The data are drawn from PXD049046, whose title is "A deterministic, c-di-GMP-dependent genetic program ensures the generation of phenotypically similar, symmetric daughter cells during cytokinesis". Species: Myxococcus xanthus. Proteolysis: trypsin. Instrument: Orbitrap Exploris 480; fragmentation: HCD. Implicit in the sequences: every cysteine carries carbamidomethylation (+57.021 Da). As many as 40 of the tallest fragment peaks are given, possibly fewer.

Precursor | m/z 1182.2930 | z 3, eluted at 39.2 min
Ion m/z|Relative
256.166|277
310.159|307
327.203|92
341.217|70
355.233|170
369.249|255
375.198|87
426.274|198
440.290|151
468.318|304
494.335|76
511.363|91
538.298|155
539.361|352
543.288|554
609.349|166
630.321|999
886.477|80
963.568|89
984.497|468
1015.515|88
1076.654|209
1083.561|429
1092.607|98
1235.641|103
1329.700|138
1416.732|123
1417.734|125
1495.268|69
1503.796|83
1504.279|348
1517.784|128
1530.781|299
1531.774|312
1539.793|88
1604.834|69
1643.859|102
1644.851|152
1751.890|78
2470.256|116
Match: ALALVAPAGAQLPEAENTALLNSFVVK[+226.0776]SPAEAR
Certainty: 40%
Observed mass: 3543.857 Da
Assignments: 256.166 is b3; 341.217 is int(LLN); 355.233 is int(ALVA); 369.249 is b4; 375.198 is y3; 468.318 is b5; 511.363 is a6; 538.298 is int(PAGAQL); 539.361 is b6; 543.288 is y5; 630.321 is y6; 963.568 is b11; 984.497 is y7; 1076.654 is b12; 1083.561 is y8; 1329.700 is y10; 1416.732 is y11; 1417.734 is y11 13C; 1495.268 is y27-NH3^2; 1530.781 is y12; 1531.774 is y12 13C; 1643.859 is y13; 1644.851 is y13 13C